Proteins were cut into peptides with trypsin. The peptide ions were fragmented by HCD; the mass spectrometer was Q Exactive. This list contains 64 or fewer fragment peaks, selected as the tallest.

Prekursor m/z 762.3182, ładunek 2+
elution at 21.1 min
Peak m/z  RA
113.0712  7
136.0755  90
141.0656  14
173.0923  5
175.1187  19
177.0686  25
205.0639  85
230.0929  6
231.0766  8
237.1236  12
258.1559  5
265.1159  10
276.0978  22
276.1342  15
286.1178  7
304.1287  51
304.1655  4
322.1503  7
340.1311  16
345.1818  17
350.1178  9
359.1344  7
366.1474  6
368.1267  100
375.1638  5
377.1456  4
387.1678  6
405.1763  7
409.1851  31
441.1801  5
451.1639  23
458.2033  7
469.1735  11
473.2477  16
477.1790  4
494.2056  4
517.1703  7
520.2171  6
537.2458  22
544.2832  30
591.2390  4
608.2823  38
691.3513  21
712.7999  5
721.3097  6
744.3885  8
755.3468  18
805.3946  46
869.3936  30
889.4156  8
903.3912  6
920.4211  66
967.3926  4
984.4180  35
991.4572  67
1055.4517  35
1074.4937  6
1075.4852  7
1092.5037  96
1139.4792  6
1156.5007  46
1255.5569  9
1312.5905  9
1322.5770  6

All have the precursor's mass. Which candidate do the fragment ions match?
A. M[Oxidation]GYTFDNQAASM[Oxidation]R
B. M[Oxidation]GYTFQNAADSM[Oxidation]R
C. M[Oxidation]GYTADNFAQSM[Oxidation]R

Answer: C
Matched b and y ion counts: 8 for A, 8 for B and 13 for C.

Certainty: firm
Peak assignments: 136.0755 = imm Y | 141.0656 = b2-CH4SO | 173.0923 = internal TA | 175.1187 = y1 | 177.0686 = a2 | 205.0639 = b2 | 237.1236 = internal YT-CO | 258.1559 = y2-CH4SO | 265.1159 = internal YT | 304.1287 = b3-CH4SO | 322.1503 = y2 | 340.1311 = a3 | 350.1178 = b3-H2O | 368.1267 = b3 | 377.1456 = internal DNF | 405.1763 = b4-CH4SO | 409.1851 = y3 | 441.1801 = a4 | 451.1639 = b4-H2O | 469.1735 = b4 | 473.2477 = y4-CH4SO | 520.2171 = y4-NH3 | 537.2458 = y4 | 544.2832 = y5-CH4SO | 591.2390 = b6-CH4SO | 608.2823 = y5 | 691.3513 = y6-CH4SO | 755.3468 = y6 | 805.3946 = y7-CH4SO | 869.3936 = y7 | 920.4211 = y8-CH4SO | 967.3926 = y8-NH3 | 984.4180 = y8 | 991.4572 = y9-CH4SO | 1055.4517 = y9 | 1092.5037 = y10-CH4SO | 1139.4792 = y10-NH3 | 1156.5007 = y10 | 1312.5905 = y12-CH4SO